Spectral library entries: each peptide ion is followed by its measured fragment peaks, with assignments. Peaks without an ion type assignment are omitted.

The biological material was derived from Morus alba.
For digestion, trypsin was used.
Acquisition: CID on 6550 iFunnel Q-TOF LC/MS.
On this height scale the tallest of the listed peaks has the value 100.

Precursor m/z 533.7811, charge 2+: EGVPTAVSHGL
-----
	m=72.08 h=100 imm V
	m=86.10 h=29 imm L/I
	m=110.07 h=10 imm H
	m=187.07 h=33 b2
	m=225.10 h=10 int SH
	m=268.13 h=15 b3-H2O
	m=391.22 h=52 y8++
	m=413.21 h=18 y4
	m=440.75 h=13 y9++
	m=512.28 h=18 y5
	m=684.36 h=10 y7
	m=763.39 h=20 y8-H2O
	m=781.42 h=53 y8
-----
Certainty: confident, 99%

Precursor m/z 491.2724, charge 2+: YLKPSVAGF
-----
	m=72.08 h=44 imm V
	m=84.08 h=31 imm K-NH3
	m=86.10 h=13 imm L/I
	m=120.08 h=67 imm F
	m=136.08 h=42 imm Y
	m=166.08 h=100 y1
	m=223.11 h=100 y2
	m=249.16 h=70 a2
	m=277.15 h=29 b2
	m=284.16 h=10 int PSV
	m=294.14 h=27 y3
	m=355.20 h=19 int PSVA
	m=408.73 h=19 b8++
	m=577.30 h=29 y6
	m=688.40 h=21 b6
	m=705.39 h=52 y7
	m=759.43 h=33 b7
	m=816.45 h=19 b8
-----
Certainty: confident, 98%